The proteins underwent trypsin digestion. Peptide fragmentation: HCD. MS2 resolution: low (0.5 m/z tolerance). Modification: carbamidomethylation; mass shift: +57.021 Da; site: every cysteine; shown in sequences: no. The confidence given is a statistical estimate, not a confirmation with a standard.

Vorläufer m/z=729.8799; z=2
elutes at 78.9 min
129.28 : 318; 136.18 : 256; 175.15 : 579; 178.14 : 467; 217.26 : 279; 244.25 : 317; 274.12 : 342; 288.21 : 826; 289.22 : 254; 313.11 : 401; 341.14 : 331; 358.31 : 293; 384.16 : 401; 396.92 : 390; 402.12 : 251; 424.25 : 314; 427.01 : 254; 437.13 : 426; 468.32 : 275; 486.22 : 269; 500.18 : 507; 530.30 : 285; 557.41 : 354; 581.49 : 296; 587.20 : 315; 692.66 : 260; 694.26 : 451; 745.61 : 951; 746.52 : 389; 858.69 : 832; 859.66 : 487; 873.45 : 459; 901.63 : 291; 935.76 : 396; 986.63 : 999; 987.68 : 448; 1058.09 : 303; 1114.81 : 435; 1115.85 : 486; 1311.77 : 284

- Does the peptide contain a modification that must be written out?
  No reportable modification.

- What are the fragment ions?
  y_1 175.15 | b_3 274.12 | y_2 288.21 | b_5-H2O 384.16 | b_5 402.12 | y_5 587.20 | y_14^2 694.26 | y_7 745.61 | y_7+i 746.52 | y_8 858.69 | y_8+i 859.66 | y_9 986.63 | y_9+i 987.68 | y_11 1114.81

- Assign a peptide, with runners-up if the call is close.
  ASDAGAQLSALADIR
Conf.: firm, 99%
Alternatives: nothing close

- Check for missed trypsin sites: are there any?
  No.

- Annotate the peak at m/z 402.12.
  m/z 402.12 is assigned as b_5, that is, the first 5 residues (ASDAG), charge 1+.

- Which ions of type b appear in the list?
  b3 and b5.

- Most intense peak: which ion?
  The signal at m/z 986.63 corresponds to y_9, namely the last 9 residues (QLSALADIR), charge 1+.